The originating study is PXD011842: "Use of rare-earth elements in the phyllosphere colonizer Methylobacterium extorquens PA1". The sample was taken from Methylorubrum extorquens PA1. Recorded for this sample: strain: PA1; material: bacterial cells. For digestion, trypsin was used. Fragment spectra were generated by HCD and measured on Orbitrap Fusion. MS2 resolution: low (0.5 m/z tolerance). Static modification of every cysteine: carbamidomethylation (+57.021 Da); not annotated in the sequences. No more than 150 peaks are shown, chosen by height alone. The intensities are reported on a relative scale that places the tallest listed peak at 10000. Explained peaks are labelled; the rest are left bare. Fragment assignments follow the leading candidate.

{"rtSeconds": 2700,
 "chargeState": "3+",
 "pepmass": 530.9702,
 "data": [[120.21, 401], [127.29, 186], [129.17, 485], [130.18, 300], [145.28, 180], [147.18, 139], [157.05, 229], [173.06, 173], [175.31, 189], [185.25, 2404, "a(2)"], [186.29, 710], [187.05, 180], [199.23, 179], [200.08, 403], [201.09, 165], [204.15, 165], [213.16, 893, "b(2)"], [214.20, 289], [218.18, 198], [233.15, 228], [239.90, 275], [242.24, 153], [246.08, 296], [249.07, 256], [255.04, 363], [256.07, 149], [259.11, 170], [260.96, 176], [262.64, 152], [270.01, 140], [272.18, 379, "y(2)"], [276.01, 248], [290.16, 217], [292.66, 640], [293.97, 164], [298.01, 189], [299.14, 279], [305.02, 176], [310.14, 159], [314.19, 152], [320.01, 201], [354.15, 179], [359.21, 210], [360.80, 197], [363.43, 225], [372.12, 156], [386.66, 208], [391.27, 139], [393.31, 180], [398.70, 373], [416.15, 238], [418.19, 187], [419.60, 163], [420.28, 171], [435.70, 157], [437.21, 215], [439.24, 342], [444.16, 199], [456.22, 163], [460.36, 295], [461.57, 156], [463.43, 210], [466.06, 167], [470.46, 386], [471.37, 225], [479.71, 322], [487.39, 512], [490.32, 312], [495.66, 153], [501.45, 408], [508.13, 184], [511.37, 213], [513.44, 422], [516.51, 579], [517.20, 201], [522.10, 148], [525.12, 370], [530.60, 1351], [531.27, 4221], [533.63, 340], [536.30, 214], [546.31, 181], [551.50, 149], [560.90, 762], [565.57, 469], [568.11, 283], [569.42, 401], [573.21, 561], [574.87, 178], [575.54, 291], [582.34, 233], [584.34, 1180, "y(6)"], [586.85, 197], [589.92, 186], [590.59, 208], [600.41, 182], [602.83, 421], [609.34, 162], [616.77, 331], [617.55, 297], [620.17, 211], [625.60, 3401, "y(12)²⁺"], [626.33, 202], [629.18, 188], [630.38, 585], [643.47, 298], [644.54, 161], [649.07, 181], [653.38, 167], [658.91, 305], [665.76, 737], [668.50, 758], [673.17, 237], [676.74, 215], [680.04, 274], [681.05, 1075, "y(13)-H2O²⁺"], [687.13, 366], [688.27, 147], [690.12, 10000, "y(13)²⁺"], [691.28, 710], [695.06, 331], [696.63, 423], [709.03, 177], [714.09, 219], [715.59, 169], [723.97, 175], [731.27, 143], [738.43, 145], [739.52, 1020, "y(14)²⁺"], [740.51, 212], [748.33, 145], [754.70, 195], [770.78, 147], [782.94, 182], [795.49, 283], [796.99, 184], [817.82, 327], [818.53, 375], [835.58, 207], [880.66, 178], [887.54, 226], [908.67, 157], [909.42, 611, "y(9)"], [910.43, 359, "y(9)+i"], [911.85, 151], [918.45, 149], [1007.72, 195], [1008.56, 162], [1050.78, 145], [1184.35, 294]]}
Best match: LVEAIRPEVPGGTPR
Confidence in the match: confident, 99%
Modified residues: none; Monoisotopic mass: 1589.8889 Da; Precursor mass error: -0.1 ppm; Matched intensity: 34%; Bond coverage: 6 of 14; Neutral mass: 1589.889 Da; Stretches of unproven order: A4-R6, P7-V9, P10-T13, P14-R15